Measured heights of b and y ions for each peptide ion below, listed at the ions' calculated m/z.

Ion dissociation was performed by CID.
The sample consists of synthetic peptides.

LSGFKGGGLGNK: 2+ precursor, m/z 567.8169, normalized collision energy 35
201.1234	53	b2
258.1448	46	b3
261.1557	33	y2
273.1557	1	y6 2+
318.1772	78	y3
324.1792	4	b7 2+
365.7140	73	y8 2+
405.2133	90	b4
409.2320	2	b9 2+
431.2613	32	y4
437.7427	7	b10 2+
439.2481	100	y9 2+
467.7589	737	y10 2+
488.2827	48	y5
494.7642	22	b11 2+
511.2749	999	y11 2+
533.3082	81	b5
545.3042	90	y6
590.3297	34	b6
602.3256	817	y7
647.3511	25	b7
704.3726	41	b8
730.4206	366	y8
817.4567	115	b9
874.4781	75	b10
877.4890	77	y9
934.5105	185	y10
988.5211	149	b11
1021.5425	43	y11

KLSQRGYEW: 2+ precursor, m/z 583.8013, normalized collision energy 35
205.0972	90	y1
242.1863	72	b2
307.1927	4	b5 2+
329.2183	11	b3
334.1397	24	y2
335.7034	5	b6 2+
417.2350	57	b7 2+
419.6957	3	y6 2+
457.2769	6	b4
463.2118	12	y7 2+
481.7563	999	b8 2+
497.2031	11	y3
519.7538	33	y8 2+
554.2245	24	y4
613.3780	102	b5
670.3995	24	b6
710.3256	58	y5
833.4628	200	b7
838.3842	79	y6
925.4163	873	y7
962.5054	178	b8
1038.5004	541	y8

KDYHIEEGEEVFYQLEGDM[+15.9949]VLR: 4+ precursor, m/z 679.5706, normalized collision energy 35
204.0999	1	b3 2+
244.1292	13	b2
267.6570	10	y4 2+
288.2030	74	y2
325.1705	17	y5 2+
329.1714	7	b5 2+
353.6812	26	y6 2+
387.2714	59	y3
393.6927	10	b6 2+
407.1925	3	b3
418.2025	57	y7 2+
443.8701	3	b11 3+
458.2140	21	b7 2+
474.7446	82	y8 2+
486.7247	17	b8 2+
492.8929	32	b12 3+
534.3068	62	y4
538.7739	78	y9 2+
547.2473	129	b13 3+
551.2460	31	b9 2+
589.9335	110	b14 3+
615.7673	56	b10 2+
620.3055	72	y10 2+
627.6282	348	b15 3+
649.3338	110	y5
657.3355	45	b5
665.3015	288	b11 2+
670.6424	360	b16 3+
689.6496	53	b17 3+
693.8397	30	y11 2+
706.3552	666	y6
727.9919	37	b18 3+
738.8357	865	b12 2+
743.3740	11	y12 2+
770.3633	13	y19 3+
777.0037	125	b19 3+
786.3781	29	b6
810.0265	199	b20 3+
820.3674	249	b13 2+
835.3978	407	y7
847.7212	367	b21 3+
863.0601	31	y21 3+
884.3967	999	b14 2+
915.4207	7	b7
940.9387	369	b15 2+
948.4819	201	y8
972.4421	12	b8
1005.4600	90	b16 2+
1033.9707	22	b17 2+
1076.5405	22	y9
1091.4843	20	b18 2+
1101.4847	11	b9
1155.0414	3	y19 2+
1165.0020	30	b19 2+
1214.5361	68	b20 2+
1230.5273	6	b10
1239.6038	2	y10
1329.5957	2	b11
1386.6722	2	y11
1476.6642	3	b12
1639.7275	1	b13

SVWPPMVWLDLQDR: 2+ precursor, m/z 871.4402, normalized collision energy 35
290.1459	5	y2
373.1870	18	b3
418.2045	6	y3
470.2398	15	b4
473.2431	3	y7 2+
522.7773	3	y8 2+
531.2885	20	y4
567.2925	2	b5
588.2975	2	y9 2+
636.8239	15	y10 2+
646.3155	24	y5
685.3503	999	y11 2+
698.3331	18	b6
759.3995	20	y6
778.3900	439	y12 2+
797.4014	55	b7
945.4789	72	y7
983.4808	12	b8
1044.5472	31	y8
1096.5648	11	b9
1175.5878	5	y9
1211.5918	6	b10
1272.6405	47	y10
1324.6758	5	b11
1369.6932	146	y11
1452.7344	2	b12
1555.7726	3	y12
1567.7614	3	b13

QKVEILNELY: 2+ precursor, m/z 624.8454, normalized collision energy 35
182.0812	102	y1
257.1608	17	b2
295.1652	262	y2
356.2236	99	b6 2+
356.2292	99	b3
413.2451	21	b7 2+
424.2078	98	y3
477.7664	511	b8 2+
485.2718	165	b4
534.3084	999	b9 2+
538.2507	313	y4
560.8160	12	y9 2+
598.3559	275	b5
651.3348	274	y5
711.4399	327	b6
764.4189	157	y6
825.4828	133	b7
893.4615	52	y7
954.5255	579	b8
992.5299	88	y8
1067.6095	230	b9
1120.6249	6	y9

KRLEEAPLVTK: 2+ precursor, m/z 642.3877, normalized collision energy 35
248.1605	266	y2
279.1865	6	y5 2+
285.2033	48	b2
347.2289	164	y3
364.2085	14	b6 2+
379.2263	7	y7 2+
398.2874	50	b3
412.7349	69	b7 2+
443.7477	23	y8 2+
460.3130	98	y4
469.2769	268	b8 2+
500.2897	8	y9 2+
518.8111	403	b9 2+
527.3300	215	b4
557.3657	380	y5
569.3350	338	b10 2+
578.3402	450	y10 2+
628.4028	336	y6
656.3726	220	b5
727.4097	279	b6
757.4454	165	y7
824.4625	31	b7
886.4880	26	y8
937.5466	349	b8
999.5721	96	y9
1036.6150	999	b9
1137.6626	170	b10
1155.6732	100	y10